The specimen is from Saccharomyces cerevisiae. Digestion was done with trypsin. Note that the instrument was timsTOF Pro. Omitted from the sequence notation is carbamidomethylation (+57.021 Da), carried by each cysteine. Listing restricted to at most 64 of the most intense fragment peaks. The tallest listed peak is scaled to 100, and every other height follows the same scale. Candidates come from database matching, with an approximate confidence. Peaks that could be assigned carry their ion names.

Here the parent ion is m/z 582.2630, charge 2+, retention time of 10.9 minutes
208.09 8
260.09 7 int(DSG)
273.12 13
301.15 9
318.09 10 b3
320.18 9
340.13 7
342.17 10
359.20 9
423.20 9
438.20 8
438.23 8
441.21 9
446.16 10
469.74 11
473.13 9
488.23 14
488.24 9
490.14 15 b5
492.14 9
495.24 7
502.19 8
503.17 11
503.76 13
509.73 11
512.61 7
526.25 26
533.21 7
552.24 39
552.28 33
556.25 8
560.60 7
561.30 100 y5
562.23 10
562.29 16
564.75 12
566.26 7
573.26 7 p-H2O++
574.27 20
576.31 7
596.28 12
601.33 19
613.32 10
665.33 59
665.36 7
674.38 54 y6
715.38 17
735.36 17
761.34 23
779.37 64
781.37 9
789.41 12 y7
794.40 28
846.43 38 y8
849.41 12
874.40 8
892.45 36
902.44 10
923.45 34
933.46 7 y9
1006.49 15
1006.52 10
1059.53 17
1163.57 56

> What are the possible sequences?
DDSGDIGLESR, probability 99%